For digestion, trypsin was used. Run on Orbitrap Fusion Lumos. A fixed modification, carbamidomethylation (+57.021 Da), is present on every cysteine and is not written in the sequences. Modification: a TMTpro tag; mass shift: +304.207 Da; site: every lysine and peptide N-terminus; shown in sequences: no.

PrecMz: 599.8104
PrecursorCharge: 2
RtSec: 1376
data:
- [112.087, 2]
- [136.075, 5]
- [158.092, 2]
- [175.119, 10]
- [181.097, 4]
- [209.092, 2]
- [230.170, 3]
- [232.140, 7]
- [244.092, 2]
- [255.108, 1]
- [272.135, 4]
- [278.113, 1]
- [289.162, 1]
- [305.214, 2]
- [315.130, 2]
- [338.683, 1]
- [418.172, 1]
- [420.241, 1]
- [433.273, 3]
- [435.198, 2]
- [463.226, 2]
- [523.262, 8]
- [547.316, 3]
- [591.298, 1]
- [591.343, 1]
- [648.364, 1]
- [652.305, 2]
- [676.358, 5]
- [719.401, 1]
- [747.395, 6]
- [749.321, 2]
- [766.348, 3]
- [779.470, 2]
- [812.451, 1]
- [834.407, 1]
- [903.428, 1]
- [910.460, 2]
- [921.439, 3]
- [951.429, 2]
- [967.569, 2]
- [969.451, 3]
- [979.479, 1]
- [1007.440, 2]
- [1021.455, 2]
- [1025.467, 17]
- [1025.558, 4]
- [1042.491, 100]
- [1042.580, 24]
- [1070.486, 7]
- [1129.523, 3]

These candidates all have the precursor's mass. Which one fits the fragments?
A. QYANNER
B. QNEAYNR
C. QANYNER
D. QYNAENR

Answer: B

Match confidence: high, 99%
Matched peaks: {"y1": 175.12, "y2": 289.16, "y4": 523.26, "y5": 652.31, "y6": 766.35, "b1": 433.27, "b2": 547.32, "b3": 676.36, "b4": 747.40, "b5": 910.46, "y1-NH3": 158.09, "y2-NH3": 272.14, "y3-NH3": 435.20, "y6-NH3": 749.32, "a3": 648.36, "a4": 719.40, "p-NH3²⁺": 591.30, "int NEA": 315.13, "imm R-NH3": 112.09, "imm Y": 136.08, "tag ion": 305.21}